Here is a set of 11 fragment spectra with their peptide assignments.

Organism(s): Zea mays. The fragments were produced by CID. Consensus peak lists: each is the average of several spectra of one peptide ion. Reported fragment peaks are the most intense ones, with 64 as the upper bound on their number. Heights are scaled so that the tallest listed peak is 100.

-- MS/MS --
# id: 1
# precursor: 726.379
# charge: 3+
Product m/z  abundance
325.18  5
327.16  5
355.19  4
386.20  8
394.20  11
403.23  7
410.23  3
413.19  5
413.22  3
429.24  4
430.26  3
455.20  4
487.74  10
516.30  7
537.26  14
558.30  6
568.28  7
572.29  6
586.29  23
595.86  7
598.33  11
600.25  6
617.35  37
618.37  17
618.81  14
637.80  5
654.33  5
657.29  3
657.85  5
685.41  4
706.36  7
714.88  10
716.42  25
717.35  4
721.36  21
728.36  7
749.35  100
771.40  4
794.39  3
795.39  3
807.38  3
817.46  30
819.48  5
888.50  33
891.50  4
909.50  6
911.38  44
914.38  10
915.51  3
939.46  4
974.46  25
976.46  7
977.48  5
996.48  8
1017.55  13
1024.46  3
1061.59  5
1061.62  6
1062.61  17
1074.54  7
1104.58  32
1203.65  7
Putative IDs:
1) HFTSLYPQVSEATVTIVER (confidence 0.99)
Monoisotopic mass: 2176.1164 Da; Bond coverage: 11 of 18
Identified fragments: 403.23: y3 | 516.30: y4 | 617.35: y5 | 716.42: y6 | 817.46: y7 | 888.50: y8 | 1017.55: y9 | 1104.58: y10 | 1203.65: y11 | 714.88: y13^2 | 586.29: b5 | 749.35: b6 | 974.46: b8 | 487.74: b8^2 | 537.26: b9^2 | 386.20: y3-NH3 | 657.85: y12-NH3^2 | 706.36: y13-NH3^2 | 455.20: b4-H2O | 568.28: b5-H2O | 558.30: a5 | 721.36: a6 | 325.18: PQV internal | 618.37: y5 M+1

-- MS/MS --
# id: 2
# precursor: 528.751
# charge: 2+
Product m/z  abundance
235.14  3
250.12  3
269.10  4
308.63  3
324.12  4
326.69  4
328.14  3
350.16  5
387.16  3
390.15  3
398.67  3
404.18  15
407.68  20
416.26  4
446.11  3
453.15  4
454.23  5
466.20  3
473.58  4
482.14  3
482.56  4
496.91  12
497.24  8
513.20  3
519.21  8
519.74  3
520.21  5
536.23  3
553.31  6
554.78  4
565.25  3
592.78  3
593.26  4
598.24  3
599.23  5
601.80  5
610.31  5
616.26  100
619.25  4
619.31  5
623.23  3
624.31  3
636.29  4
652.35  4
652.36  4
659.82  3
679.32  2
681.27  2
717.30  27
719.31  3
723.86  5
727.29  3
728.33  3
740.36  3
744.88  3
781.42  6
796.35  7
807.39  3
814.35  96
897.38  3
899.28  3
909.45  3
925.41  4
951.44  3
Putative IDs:
1) IEPTPDGN(deam)GR (confidence 0.99)
Monoisotopic mass: 1055.4884 Da; Bond coverage: 5 of 9; Protein: Single-stranded DNA-binding protein WHY1, chloroplastic (WHY1, B2LXS7)
Identified fragments: 404.18: y4 | 519.21: y5 | 616.26: y6 | 308.63: y6^2 | 717.30: y7 | 814.35: y8 | 407.68: y8^2 | 387.16: y4-NH3 | 598.24: y6-H2O | 599.23: y6-NH3 | 350.16: y7-H2O^2 | 796.35: y8-H2O | 398.67: y8-H2O^2 | 925.41: y9-H2O | 519.74: prec-H2O^2 | 328.14: EPT internal | 520.21: y5 M+1

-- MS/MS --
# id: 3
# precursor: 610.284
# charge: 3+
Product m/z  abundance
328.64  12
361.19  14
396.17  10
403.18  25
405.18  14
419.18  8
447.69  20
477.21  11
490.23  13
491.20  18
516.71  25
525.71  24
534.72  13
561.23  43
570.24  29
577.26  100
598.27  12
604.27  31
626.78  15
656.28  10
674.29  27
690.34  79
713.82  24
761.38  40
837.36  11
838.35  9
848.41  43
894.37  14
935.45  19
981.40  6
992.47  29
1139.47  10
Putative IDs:
1) HQHPSSYGSSALSEWR (confidence 0.99)
Monoisotopic mass: 1827.8289 Da; Bond coverage: 10 of 15
Identified fragments: 361.19: y2 | 490.23: y3 | 577.26: y4 | 690.34: y5 | 761.38: y6 | 848.41: y7 | 935.45: y8 | 992.47: y9 | 713.82: y13^2 | 403.18: b3 | 674.29: b6 | 837.36: b7 | 419.18: b7^2 | 894.37: b8 | 447.69: b8^2 | 981.40: b9 | 491.20: b9^2 | 534.72: b10^2 | 1139.47: b11 | 570.24: b11^2 | 626.78: b12^2 | 656.28: b6-H2O | 328.64: b6-H2O^2 | 525.71: b10-H2O^2 | 561.23: b11-H2O^2 | 604.27: prec-H2O^3 | 838.35: b7 M+1

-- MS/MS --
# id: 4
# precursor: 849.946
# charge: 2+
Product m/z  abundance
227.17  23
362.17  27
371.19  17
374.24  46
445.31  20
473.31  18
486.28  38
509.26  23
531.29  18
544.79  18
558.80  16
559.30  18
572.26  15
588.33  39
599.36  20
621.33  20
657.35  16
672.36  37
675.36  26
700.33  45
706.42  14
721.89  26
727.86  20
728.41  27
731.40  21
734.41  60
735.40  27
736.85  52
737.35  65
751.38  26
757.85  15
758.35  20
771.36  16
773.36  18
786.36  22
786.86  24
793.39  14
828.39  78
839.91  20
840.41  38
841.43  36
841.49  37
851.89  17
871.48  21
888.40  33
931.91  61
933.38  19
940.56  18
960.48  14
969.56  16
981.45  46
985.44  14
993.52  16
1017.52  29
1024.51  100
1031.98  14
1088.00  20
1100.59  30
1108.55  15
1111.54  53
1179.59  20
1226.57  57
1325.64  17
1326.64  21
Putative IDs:
1) ILFVDSPVGAGFSFSR (confidence 0.99)
Monoisotopic mass: 1697.8777 Da; Bond coverage: 9 of 15
Identified fragments: 700.33: y6 | 771.36: y7 | 828.39: y8 | 1024.51: y10 | 1111.54: y11 | 1226.57: y12 | 1325.64: y13 | 736.85: y14^2 | 793.39: y15^2 | 227.17: b2 | 374.24: b3 | 473.31: b4 | 588.33: b5 | 675.36: b6 | 871.48: b8 | 727.86: y14-H2O^2 | 657.35: b6-H2O | 445.31: a4 | 841.43: prec-NH3^2 | 362.17: FVD internal | 737.35: y14^2 M+1 | 1326.64: y13 M+1

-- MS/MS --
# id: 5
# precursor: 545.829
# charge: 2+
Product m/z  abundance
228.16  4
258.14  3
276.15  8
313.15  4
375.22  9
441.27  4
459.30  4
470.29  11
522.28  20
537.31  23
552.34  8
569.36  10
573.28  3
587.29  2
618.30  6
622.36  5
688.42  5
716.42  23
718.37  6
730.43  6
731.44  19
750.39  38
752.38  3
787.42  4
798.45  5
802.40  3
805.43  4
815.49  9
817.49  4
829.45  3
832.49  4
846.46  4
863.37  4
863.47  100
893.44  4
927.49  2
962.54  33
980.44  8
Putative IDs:
1) KVLEVFVEK (confidence 0.99)
Monoisotopic mass: 1089.6434 Da; Bond coverage: 7 of 8
Identified fragments: 276.15: y2 | 375.22: y3 | 522.28: y4 | 750.39: y6 | 863.47: y7 | 962.54: y8 | 228.16: b2 | 470.29: b4 | 569.36: b5 | 716.42: b6 | 815.49: b7 | 258.14: y2-H2O | 552.34: b5-NH3 | 688.42: a6 | 537.31: prec-NH3^2 | 441.27: VLEV internal

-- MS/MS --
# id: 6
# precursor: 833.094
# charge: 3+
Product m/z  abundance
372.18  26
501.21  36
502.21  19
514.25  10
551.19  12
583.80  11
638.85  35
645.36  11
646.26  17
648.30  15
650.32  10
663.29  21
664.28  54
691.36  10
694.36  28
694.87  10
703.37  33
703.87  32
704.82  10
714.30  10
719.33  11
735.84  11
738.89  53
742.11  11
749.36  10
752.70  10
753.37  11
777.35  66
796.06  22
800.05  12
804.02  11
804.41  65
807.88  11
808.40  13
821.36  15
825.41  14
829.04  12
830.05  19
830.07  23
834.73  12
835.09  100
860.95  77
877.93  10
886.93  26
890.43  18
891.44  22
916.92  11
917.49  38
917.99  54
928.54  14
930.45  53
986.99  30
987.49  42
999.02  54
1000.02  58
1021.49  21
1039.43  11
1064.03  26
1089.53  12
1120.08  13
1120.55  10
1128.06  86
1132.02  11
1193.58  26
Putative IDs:
1) IEEEYILMAEPDHIFVKPLPN (confidence 0.90)
Monoisotopic mass: 2496.2610 Da; Bond coverage: 9 of 20
Identified fragments: 638.85: y11^2 | 703.37: y12^2 | 738.89: y13^2 | 804.41: y14^2 | 860.95: y15^2 | 917.49: y16^2 | 999.02: y17^2 | 1128.06: y19^2 | 372.18: b3 | 501.21: b4 | 664.28: b5 | 777.35: b6 | 890.43: b7 | 1021.49: b8 | 694.36: y12-H2O^2 | 646.26: b5-H2O | 749.36: a6 | 551.19: EEEY internal | 502.21: b4 M+1 | 703.87: y12^2 M+1 | 917.99: y16^2 M+1

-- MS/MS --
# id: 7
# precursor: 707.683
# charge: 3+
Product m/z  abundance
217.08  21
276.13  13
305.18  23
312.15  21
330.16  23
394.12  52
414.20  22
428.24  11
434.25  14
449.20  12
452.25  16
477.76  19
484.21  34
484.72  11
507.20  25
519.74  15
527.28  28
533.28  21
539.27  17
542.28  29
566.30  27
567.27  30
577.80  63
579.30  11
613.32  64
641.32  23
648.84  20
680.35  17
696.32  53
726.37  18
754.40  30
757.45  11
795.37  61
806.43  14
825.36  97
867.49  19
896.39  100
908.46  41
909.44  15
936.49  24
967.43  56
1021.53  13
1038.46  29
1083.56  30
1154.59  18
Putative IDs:
1) LDGQLGGLLSEAAAEEDFTGK (confidence 0.99)
Monoisotopic mass: 2120.0273 Da; Bond coverage: 13 of 20
Identified fragments: 305.18: y3 | 452.25: y4 | 567.27: y5 | 696.32: y6 | 825.36: y7 | 896.39: y8 | 967.43: y9 | 484.21: y9^2 | 1038.46: y10 | 519.74: y10^2 | 414.20: b4 | 527.28: b5 | 641.32: b7 | 754.40: b8 | 867.49: b9 | 1083.56: b11 | 1154.59: b12 | 909.44: y18-H2O^2 | 613.32: a7 | 217.08: SE internal | 312.15: LSE-H2O internal | 330.16: LSE internal | 484.72: y9^2 M+1

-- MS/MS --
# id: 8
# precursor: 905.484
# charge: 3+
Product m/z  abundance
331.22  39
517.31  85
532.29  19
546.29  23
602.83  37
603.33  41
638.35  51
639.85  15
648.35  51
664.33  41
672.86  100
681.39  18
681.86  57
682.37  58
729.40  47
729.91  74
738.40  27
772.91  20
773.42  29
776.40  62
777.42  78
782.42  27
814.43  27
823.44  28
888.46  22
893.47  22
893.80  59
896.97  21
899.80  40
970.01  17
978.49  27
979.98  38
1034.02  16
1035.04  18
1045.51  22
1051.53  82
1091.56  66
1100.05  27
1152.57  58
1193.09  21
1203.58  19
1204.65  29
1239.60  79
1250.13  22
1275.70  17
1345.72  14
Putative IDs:
1) KYSVWIGGSILASLSTFQQMWIAK (confidence 0.99)
Monoisotopic mass: 2713.4302 Da; Bond coverage: 14 of 23
Identified fragments: 331.22: y3 | 517.31: y4 | 648.35: y5 | 776.40: y6 | 1051.53: y8 | 1152.57: y9 | 1239.60: y10 | 664.33: b5 | 777.42: b6 | 978.49: b9 | 1091.56: b10 | 546.29: b10^2 | 1204.65: b11 | 602.83: b11^2 | 1275.70: b12 | 638.35: b12^2 | 681.86: b13^2 | 738.40: b14^2 | 970.01: b18^2 | 1034.02: b19^2 | 1345.72: b13-NH3 | 672.86: b13-H2O^2 | 729.40: b14-H2O^2 | 729.91: b14-NH3^2 | 772.91: b15-H2O^2 | 773.42: b15-NH3^2 | 823.44: b16-H2O^2 | 896.97: b17-H2O^2 | 899.80: prec-NH3^3 | 603.33: b11^2 M+1 | 682.37: b13^2 M+1

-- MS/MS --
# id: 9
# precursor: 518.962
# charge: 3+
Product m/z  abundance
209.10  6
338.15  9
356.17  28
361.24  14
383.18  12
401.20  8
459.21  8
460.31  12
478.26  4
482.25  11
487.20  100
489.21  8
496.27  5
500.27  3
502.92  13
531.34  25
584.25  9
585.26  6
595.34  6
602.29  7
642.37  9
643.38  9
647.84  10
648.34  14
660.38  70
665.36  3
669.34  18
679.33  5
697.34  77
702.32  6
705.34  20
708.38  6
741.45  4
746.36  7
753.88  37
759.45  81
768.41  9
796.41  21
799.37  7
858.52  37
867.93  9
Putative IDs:
1) HAFMPIVVEAVTLK (confidence 0.99)
Monoisotopic mass: 1553.8640 Da; Bond coverage: 9 of 13; Protein: Cytochrome c oxidase subunit 2 (COX2, P00412)
Identified fragments: 361.24: y3 | 460.31: y4 | 531.34: y5 | 660.38: y6 | 759.45: y7 | 858.52: y8 | 209.10: b2 | 356.17: b3 | 487.20: b4 | 697.34: b6 | 796.41: b7 | 642.37: y6-H2O | 338.15: b3-H2O | 679.33: b6-H2O | 459.21: a4 | 669.34: a6 | 768.41: a7

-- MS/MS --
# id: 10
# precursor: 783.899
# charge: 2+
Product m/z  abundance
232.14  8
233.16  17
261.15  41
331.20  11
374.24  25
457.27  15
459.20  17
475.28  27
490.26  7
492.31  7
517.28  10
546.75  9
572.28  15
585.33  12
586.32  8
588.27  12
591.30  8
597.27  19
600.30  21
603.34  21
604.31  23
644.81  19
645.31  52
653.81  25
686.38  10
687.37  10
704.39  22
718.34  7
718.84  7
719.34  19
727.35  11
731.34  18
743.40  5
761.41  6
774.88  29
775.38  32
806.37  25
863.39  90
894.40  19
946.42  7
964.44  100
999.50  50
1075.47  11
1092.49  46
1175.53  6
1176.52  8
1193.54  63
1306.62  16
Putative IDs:
1) LFITQTGSDSWVGR (confidence 0.99)
Monoisotopic mass: 1565.7838 Da; Bond coverage: 12 of 13; Protein: Sucrose-phosphatase 1 (SPP1, Q9FQ11)
Identified fragments: 232.14: y2 | 331.20: y3 | 517.28: y4 | 604.31: y5 | 719.34: y6 | 806.37: y7 | 863.39: y8 | 964.44: y9 | 1092.49: y10 | 546.75: y10^2 | 1193.54: y11 | 597.27: y11^2 | 1306.62: y12 | 653.81: y12^2 | 727.35: y13^2 | 261.15: b2 | 374.24: b3 | 475.28: b4 | 603.34: b5 | 704.39: b6 | 761.41: b7 | 1075.47: y10-NH3 | 1175.53: y11-H2O | 1176.52: y11-NH3 | 588.27: y11-H2O^2 | 644.81: y12-H2O^2 | 718.34: y13-H2O^2 | 457.27: b4-H2O | 585.33: b5-H2O | 686.38: b6-H2O | 743.40: b7-H2O | 233.16: a2 | 774.88: prec-H2O^2 | 490.26: FITQ internal | 718.84: y13-H2O^2 M+1 | 775.38: prec-H2O^2 M+1

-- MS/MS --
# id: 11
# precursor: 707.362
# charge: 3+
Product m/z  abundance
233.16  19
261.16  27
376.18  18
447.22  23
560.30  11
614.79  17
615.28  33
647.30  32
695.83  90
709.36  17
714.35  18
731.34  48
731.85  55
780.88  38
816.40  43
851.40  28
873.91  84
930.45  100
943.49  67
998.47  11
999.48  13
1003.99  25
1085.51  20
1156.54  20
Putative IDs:
1) IFLDAVAPHASFHVYNYR (confidence 0.99)
Monoisotopic mass: 2119.0639 Da; Bond coverage: 14 of 17
Identified fragments: 615.28: y4 | 714.35: y5 | 851.40: y6 | 998.47: y7 | 1085.51: y8 | 1156.54: y9 | 647.30: y10^2 | 695.83: y11^2 | 731.34: y12^2 | 780.88: y13^2 | 816.40: y14^2 | 873.91: y15^2 | 930.45: y16^2 | 1003.99: y17^2 | 261.16: b2 | 560.30: b5 | 233.16: a2 | 376.18: FLD internal | 447.22: FLDA internal | 731.85: y12^2 M+1 | 999.48: y7 M+1